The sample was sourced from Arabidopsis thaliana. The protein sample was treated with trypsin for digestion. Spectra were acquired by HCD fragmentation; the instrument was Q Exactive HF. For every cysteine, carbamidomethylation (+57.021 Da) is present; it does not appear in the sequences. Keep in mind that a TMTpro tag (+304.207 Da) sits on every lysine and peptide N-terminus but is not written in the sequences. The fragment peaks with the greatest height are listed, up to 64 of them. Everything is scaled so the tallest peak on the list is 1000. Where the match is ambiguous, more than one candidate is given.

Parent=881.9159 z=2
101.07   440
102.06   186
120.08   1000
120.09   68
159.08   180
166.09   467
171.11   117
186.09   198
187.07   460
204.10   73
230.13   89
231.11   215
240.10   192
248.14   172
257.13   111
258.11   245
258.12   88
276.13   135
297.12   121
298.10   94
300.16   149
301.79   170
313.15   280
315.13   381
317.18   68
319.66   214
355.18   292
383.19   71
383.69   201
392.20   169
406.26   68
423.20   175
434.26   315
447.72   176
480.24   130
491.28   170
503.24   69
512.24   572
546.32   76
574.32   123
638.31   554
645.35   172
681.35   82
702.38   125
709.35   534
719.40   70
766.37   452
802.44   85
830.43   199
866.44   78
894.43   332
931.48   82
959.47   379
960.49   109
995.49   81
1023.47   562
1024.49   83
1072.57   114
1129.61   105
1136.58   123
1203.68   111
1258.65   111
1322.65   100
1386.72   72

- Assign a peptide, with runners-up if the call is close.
  EGM(ox)AGQELGEQFF
Reliability: high
Other candidates: none

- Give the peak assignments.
  101.07,immonium Q
102.06,immonium E
120.08,immonium F
166.09,y1
257.13,internal-AGQ
297.12,internal-GQE-H2O
300.16,internal-ELG
313.15,y2
315.13,internal-GQE
406.26,a1
423.20,y3-H2O
434.26,b1
491.28,b2
574.32,b3-CH4SO
638.31,b3
645.35,b4-CH4SO
681.35,a4
709.35,b4
766.37,b5
830.43,b6-CH4SO
894.43,b6
959.47,b7-CH4SO
1023.47,b7

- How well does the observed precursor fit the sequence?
  That is an error of -1.8 ppm, since the calculated m/z is 881.9175.

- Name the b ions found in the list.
  b1, b2, b3, b4, b5, b6 and b7.

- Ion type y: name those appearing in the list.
  y1 and y2.